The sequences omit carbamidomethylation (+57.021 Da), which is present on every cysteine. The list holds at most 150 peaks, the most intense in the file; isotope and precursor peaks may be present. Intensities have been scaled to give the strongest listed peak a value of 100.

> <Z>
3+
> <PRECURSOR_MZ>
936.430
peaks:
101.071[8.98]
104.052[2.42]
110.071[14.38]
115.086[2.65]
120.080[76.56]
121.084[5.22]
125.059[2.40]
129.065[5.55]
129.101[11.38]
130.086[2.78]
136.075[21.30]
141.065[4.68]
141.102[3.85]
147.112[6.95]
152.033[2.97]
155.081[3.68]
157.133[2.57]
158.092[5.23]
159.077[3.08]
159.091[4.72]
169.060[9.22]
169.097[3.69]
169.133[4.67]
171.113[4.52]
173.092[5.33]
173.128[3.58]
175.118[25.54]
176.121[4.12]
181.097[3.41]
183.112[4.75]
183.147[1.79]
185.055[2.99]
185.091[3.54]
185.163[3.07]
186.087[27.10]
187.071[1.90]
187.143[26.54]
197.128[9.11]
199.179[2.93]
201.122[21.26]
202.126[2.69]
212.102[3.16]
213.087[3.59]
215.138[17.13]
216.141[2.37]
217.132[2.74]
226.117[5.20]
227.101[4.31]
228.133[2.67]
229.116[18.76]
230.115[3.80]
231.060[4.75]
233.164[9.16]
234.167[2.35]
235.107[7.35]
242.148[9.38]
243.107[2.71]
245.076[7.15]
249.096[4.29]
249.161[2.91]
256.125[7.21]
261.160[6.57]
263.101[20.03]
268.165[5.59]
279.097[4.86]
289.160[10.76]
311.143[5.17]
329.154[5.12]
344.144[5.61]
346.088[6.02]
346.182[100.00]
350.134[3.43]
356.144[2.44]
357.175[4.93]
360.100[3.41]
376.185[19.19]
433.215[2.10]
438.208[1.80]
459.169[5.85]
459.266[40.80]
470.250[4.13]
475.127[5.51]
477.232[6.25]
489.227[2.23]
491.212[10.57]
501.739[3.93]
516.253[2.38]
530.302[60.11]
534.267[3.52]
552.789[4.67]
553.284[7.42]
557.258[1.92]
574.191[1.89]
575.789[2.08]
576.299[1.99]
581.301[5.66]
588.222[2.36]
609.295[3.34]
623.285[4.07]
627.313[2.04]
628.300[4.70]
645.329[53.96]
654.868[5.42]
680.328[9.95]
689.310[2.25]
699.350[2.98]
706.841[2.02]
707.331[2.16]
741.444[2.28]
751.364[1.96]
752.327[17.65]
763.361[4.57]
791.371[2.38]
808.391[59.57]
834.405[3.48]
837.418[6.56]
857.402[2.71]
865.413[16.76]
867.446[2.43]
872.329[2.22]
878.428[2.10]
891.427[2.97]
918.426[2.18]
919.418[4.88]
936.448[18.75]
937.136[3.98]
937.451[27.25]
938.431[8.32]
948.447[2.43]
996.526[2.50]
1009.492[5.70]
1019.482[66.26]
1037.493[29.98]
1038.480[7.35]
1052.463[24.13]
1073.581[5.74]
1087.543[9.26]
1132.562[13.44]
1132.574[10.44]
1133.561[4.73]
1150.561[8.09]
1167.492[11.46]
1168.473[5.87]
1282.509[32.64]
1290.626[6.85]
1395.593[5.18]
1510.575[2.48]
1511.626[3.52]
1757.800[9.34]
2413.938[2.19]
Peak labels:
mz,ion
175.118,y1
289.160,y2
346.182,y3
459.266,y4
530.302,y5
645.329,y6
808.391,y7
1052.463,y9
1167.492,y10
1282.509,y11
1395.593,y12
186.087,b2
623.285,b6
752.327,b7
865.413,b8
433.215,b8++
1037.493,b10
575.789,b11++
706.841,b13++
329.154,y3-NH3
627.313,y6-H2O
628.300,y6-NH3
791.371,y7-NH3
169.060,b2-NH3
919.418,b9-NH3
1019.482,b10-H2O
1132.574,b11-H2O
158.092,a2
837.418,a8
155.081,int(AT-H2O)
159.077,int(DA-CO)
171.113,int(LG)
173.092,int(AT)
187.071,int(DA)
187.143,int(TI-CO)
197.128,int(TI-H2O)
201.122,int(DL-CO)
215.138,int(TI)
229.116,int(DL)
231.060,int(DD)
233.164,int(IF-CO)
235.107,int(FD-CO)
242.148,int(ALG)
245.076,int(DE)
261.160,int(IF)
263.101,int(FD)
279.097,int(YD)
344.144,int(DLD)
346.088,int(DDD)
350.134,int(YDA)
357.175,int(DALG)
360.100,int(DDE)
376.185,int(IFD)
438.208,int(ATQH)
459.169,int(DLDD)
475.127,int(DDDE)
477.232,int(TIFD)
491.212,int(FDLD)
101.071,imm. Q
110.071,imm. H
120.080,imm. F
136.075,imm. Y
121.084,imm. F iso1
176.121,y1 iso1
202.126,int(DL-CO) iso1
216.141,int(TI) iso1
234.167,int(IF-CO) iso1
Peptide call: GQATQHELATIFDLDDDEYDALGNR
How sure: secure
Elemental formula: C119H179N33O46; Monoisotopic mass: 2806.2682 Da; Share of listed intensity explained: 73%; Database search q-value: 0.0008

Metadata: The digestion used trypsin. Acquisition instrument: Q Exactive. Processing: isotope clusters collapsed and converted to charge 1; other peaks left as measured.